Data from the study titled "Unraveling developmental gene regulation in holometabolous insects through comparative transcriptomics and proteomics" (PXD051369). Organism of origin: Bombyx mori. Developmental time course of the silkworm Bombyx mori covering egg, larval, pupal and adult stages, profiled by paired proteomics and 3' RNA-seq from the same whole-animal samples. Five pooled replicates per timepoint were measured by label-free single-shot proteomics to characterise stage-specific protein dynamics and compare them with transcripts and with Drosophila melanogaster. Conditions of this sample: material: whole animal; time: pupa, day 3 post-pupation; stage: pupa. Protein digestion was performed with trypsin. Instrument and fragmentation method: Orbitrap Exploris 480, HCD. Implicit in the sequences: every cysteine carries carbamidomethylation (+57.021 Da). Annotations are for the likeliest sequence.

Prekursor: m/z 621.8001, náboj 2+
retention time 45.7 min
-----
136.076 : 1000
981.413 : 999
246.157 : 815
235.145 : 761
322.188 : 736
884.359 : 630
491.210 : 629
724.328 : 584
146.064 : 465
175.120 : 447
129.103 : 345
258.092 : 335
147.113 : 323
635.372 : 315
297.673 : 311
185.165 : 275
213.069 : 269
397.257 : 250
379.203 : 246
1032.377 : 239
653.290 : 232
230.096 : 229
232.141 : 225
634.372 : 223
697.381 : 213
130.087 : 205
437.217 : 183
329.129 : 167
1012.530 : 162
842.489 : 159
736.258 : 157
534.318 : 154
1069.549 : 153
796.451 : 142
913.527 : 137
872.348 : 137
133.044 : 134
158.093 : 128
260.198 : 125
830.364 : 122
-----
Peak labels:
129.103,y1-H2O
130.087,y1-NH3
136.076,Imm-Y
146.064,a1
147.113,y1
213.069,b2-H2O
260.198,y2
397.257,y3
534.318,y4
697.381,y5
796.451,y6
1012.530,y8
1069.549,y9
Proposed peptide: (ac)-MGSEVYHHLK
ID confidence: 75%
Runners-up: n/a
Measured neutral mass: 1241.586 Da